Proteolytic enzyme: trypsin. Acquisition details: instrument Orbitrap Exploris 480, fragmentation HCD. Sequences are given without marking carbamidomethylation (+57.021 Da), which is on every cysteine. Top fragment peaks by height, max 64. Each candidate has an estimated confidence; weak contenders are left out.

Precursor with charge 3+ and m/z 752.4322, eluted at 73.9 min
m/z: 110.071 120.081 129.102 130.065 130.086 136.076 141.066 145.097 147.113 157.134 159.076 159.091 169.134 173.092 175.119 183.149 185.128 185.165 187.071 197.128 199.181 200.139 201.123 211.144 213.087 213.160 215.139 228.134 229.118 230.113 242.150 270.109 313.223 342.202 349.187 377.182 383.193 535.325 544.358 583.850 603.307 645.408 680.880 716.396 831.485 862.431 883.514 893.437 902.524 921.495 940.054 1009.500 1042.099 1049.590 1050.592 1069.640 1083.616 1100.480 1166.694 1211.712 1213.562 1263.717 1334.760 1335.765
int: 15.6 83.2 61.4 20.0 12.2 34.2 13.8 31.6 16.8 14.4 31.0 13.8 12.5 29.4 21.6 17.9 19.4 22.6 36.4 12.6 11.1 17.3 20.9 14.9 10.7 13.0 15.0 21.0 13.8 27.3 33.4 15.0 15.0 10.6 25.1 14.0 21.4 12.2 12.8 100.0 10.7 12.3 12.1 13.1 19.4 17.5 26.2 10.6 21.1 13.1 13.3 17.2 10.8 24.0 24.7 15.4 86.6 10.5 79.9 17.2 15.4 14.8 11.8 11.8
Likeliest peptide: TAGFIGGLLDVKPILNITAEGR [90%]
Elemental formula: C102H171N27O30; Calculated monoisotopic mass: 2254.2685 Da; Cleavages seen: 7 of 21; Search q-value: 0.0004; Measured neutral mass: 2254.275 Da; Stretches of unproven order: T1-A2, G6-V11, P13-G21
Fragment ions: 120.08 [F immonium]; 145.10 [a2]; 173.09 [b2]; 175.12 [y1]; 228.13 [int(IGG)]; 230.11 [b3]; 342.20 [int(LLD)]; 349.19 [a4]; 377.18 [b4]; 883.51 [y17++]; 940.05 [y18++]; 1042.10 [y20++]; 1083.62 [y10]; 1211.71 [y11]
Another precursor seems to contribute: GEETSTNAMATLFAWTGALRK (3+), giving 147.11 [y1]; 187.07 [b2]; 544.36 [y5]; 645.41 [y6]; 831.49 [y7]; 902.52 [y8]; 1049.59 [y9]; 1263.72 [y11]; 1334.76 [y12]